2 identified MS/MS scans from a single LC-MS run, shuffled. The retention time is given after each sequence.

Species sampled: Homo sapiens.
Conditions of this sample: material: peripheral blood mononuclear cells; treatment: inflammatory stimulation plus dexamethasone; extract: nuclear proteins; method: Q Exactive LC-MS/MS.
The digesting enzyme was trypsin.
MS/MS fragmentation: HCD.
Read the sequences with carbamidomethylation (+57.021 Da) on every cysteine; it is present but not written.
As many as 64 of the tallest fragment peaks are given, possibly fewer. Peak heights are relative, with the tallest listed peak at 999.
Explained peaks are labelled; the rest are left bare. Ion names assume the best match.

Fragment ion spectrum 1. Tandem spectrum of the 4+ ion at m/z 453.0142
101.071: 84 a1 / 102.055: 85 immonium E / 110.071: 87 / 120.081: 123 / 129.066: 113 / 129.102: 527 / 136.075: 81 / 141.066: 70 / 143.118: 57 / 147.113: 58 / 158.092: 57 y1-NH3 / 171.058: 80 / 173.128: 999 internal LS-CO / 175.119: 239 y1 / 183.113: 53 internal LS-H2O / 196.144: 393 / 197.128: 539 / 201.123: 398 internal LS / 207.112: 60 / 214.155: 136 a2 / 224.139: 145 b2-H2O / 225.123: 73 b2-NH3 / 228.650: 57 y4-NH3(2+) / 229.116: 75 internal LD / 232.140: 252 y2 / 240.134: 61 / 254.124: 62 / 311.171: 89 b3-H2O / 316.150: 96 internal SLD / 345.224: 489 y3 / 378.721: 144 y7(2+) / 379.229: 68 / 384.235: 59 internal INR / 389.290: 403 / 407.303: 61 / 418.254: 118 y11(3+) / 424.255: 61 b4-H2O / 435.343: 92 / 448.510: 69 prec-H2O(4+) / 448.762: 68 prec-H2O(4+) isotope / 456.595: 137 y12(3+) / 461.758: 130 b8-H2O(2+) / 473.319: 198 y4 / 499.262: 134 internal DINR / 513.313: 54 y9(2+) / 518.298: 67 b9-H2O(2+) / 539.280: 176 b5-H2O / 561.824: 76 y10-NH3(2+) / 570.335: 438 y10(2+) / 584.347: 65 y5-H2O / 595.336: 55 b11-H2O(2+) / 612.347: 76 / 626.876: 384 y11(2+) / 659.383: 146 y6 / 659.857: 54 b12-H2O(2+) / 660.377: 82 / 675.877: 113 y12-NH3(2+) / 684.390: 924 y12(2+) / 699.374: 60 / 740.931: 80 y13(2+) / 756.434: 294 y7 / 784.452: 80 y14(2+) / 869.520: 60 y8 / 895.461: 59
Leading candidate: QLSLDINRLPGEKLGR, high
Eluted at 93.2 min

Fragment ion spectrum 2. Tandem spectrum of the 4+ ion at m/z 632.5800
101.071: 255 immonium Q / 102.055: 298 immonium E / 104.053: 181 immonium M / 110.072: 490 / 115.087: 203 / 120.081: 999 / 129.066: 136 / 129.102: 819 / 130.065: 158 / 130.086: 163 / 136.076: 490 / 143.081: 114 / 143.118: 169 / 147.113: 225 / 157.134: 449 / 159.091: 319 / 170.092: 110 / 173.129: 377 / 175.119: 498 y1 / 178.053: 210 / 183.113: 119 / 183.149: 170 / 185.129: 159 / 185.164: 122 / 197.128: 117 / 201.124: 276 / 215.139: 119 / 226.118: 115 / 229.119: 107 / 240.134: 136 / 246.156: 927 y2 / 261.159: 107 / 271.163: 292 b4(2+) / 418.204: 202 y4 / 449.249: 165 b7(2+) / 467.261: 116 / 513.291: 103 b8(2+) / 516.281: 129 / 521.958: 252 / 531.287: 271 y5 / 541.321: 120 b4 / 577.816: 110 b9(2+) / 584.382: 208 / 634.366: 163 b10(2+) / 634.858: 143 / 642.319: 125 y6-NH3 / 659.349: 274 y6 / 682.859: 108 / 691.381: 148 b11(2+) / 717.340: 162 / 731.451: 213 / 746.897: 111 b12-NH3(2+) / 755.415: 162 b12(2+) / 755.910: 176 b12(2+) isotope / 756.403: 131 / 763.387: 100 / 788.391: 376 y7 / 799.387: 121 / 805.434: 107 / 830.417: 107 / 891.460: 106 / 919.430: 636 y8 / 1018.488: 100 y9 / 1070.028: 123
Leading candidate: RRIDEINKELNQVMEQLGDAR, high
Eluted at 155.2 min